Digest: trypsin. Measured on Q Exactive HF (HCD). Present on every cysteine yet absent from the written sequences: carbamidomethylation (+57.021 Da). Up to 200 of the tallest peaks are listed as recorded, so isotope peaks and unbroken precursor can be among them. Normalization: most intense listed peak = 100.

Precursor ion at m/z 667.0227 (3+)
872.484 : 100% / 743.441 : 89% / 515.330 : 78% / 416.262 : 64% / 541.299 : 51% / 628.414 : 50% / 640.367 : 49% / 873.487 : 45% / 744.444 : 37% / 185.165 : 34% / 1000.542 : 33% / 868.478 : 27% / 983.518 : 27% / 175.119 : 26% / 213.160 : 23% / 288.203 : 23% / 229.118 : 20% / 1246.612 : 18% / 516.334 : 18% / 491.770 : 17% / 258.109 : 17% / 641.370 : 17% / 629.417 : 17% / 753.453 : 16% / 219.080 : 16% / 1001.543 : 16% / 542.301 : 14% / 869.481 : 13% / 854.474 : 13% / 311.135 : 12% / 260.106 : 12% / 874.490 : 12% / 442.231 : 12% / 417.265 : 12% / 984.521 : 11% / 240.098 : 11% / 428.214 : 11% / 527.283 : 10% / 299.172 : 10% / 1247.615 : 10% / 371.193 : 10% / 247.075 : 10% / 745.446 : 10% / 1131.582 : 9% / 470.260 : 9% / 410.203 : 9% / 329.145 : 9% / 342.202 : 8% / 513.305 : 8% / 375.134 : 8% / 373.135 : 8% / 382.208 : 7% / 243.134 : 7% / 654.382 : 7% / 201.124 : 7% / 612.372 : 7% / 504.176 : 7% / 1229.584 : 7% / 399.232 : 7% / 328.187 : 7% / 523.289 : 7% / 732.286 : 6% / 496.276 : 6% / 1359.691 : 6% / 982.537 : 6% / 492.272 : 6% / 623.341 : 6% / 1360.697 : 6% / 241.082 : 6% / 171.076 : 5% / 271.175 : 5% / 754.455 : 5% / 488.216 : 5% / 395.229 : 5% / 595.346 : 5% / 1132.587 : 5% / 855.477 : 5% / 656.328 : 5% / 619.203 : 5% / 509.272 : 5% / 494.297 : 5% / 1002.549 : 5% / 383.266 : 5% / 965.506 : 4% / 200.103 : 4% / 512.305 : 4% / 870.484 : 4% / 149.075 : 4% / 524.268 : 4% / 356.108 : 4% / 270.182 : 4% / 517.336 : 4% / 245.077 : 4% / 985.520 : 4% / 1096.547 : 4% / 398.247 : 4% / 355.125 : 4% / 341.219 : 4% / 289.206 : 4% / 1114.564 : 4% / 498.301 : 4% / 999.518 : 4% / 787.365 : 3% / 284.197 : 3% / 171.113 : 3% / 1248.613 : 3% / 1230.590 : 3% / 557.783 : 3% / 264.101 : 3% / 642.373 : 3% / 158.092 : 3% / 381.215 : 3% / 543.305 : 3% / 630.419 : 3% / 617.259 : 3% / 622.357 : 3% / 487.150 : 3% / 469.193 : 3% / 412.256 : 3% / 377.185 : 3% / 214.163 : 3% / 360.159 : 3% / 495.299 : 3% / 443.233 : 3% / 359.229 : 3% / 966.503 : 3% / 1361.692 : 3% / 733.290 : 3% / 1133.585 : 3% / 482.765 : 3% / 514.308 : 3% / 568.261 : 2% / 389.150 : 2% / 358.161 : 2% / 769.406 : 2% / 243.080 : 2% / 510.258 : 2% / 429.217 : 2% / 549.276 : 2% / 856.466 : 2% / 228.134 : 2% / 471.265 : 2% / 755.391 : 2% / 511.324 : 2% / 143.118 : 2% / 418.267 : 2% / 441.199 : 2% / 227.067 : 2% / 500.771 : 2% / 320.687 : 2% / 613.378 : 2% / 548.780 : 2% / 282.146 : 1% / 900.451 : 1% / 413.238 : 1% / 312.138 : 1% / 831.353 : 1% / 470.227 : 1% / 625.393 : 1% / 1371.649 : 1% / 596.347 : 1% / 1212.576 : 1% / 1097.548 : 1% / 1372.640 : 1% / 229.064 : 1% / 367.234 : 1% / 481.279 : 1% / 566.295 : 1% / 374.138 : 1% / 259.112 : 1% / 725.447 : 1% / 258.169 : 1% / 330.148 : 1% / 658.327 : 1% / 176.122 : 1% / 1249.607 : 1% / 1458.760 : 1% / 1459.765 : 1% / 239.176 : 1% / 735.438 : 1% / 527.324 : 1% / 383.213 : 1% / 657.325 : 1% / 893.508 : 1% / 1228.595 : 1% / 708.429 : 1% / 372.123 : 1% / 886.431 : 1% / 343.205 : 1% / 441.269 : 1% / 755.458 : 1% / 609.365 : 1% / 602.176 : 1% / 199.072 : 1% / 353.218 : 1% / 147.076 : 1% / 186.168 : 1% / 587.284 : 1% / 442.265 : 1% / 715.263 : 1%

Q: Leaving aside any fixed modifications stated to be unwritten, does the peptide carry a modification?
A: No.

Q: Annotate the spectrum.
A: internal AV-CO = 143.118, y1-NH3 = 158.092, internal AV = 171.113, y1 = 175.119, y1 13C = 176.122, a2 = 185.165, a2 13C = 186.168, internal QA = 200.103, internal ID-CO = 201.124, b2 = 213.160, b2 13C = 214.163, internal DM-CO = 219.080, internal ED-H2O = 227.067, internal VQ = 228.134, internal ID = 229.118, internal EQ-H2O = 240.098, internal LE = 243.134, internal ED = 245.077, internal DM = 247.075, internal EQ = 258.109, y4++ = 258.169, internal EQ 13C = 259.112, internal MQ = 260.106, y2-NH3 = 271.175, internal AVI = 284.197, y2 = 288.203, y2 13C = 289.206, internal QAV = 299.172, internal EQA-H2O = 311.135, internal EQA-H2O 13C = 312.138, internal VID = 328.187, internal EQA = 329.145, internal EQA 13C = 330.148, internal LVQ = 341.219, b3 = 342.202, b3 13C = 343.205, internal QED-H2O = 355.125, internal EDL = 358.161, internal IDM = 360.159, internal LEQ = 371.193, internal QED = 373.135, internal QED 13C = 374.138, internal DMQ = 375.134, internal MQE = 389.150, y3-NH3 = 399.232, internal QAVI = 412.256, y3 = 416.262, y3 13C = 417.265, y3 13C2 = 418.267, internal EQAV = 428.214, internal EQAV 13C = 429.217, internal LEQA = 442.231, a4 = 442.265, internal LEQA 13C = 443.233, b4 = 470.260, b4 13C = 471.265, internal IDMQ = 488.216, y8-H2O++ = 491.770, y8-H2O++ 13C = 492.272, y4-NH3 = 498.301, y8++ = 500.771, internal DMQE = 504.176, a5 = 513.305, a5 13C = 514.308, y4 = 515.330, y4 13C = 516.334, y4 13C2 = 517.336, b5-H2O = 523.289, b5-NH3 = 524.268, b5 = 541.299, b5 13C = 542.301, b5 13C2 = 543.305, y9-NH3++ = 557.783, y9++ = 566.295, a6 = 612.372, a6 13C = 613.378, b6-H2O = 622.357, b6-NH3 = 623.341, y5 = 628.414, y5 13C = 629.417, y5 13C2 = 630.419, b6 = 640.367, b6 13C = 641.370, b6 13C2 = 642.373, b7-H2O = 735.438, y6 = 743.441, y6 13C = 744.444, y6 13C2 = 745.446, b7 = 753.453, b7 13C = 754.455, b7 13C2 = 755.458, y7-H2O = 854.474, y7-H2O 13C = 855.477, b8 = 868.478, b8 13C = 869.481, b8 13C2 = 870.484, y7 = 872.484, y7 13C = 873.487, y7 13C2 = 874.490, y8-H2O = 982.537, y8-NH3 = 983.518, y8-NH3 13C = 984.521, y8-NH3 13C2 = 985.520, b9 = 999.518, y8 = 1000.542, y8 13C = 1001.543, y8 13C2 = 1002.549, y9-NH3 = 1114.564, y9 = 1131.582, y9 13C = 1132.587, y9 13C2 = 1133.585, y10-H2O = 1228.595, y10-NH3 = 1229.584, y10-NH3 13C = 1230.590, y10 = 1246.612, y10 13C = 1247.615, y10 13C2 = 1248.613, y10 13C3 = 1249.607, y11 = 1359.691, y11 13C = 1360.697, y11 13C2 = 1361.692, b12 = 1371.649, y12 = 1458.760, y12 13C = 1459.765

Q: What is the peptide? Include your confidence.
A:
1. VLEQAVIDMQEDLVQLR (99%)

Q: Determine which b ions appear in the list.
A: b2, b3, b4, b5, b6, b7, b8, b9 and b12.

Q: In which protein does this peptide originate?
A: Membrane-associated protein Vipp1 (vipp1, Q55707), residues 28 to 44.